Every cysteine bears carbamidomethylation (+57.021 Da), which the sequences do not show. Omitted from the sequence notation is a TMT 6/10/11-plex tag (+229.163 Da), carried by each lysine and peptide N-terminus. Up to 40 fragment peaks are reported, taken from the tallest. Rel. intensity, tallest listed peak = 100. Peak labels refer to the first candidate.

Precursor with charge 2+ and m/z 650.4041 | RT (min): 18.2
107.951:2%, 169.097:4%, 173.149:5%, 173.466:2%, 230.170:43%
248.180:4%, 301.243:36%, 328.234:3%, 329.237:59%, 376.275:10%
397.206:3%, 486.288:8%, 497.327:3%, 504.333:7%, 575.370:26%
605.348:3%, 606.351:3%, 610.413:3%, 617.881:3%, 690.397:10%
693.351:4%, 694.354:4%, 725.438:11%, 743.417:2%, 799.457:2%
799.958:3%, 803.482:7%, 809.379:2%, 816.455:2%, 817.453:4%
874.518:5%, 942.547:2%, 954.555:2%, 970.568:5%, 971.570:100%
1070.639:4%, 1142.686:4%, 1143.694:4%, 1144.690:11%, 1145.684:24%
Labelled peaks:
m/z 169.097: int(PA)
m/z 230.170: cleaved tag
m/z 301.243: a1
m/z 329.237: b1
m/z 376.275: y1
m/z 397.206: int(PALD)
m/z 486.288: y7^2+
m/z 497.327: b3
m/z 504.333: y2
m/z 575.370: y3
m/z 610.413: b4
m/z 690.397: y4
m/z 725.438: b5
m/z 803.482: y5
m/z 874.518: y6
m/z 971.570: y7
Likeliest peptide: VPALDAQK, 0.99
PTMs: only the fixed ones; Precursor mass error: -2.1 ppm; Matched intensity: 76%; Cleavages seen: 7 of 7; Observed mass: 1298.794 Da; Residues whose order the peaks leave open: none

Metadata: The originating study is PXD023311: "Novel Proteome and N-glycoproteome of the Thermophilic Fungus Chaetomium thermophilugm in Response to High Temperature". Origin (species): Thermochaetoides thermophila. Enzyme used for proteolysis: trypsin. For these measurements the instrument was Q Exactive Plus and fragmentation was done by HCD.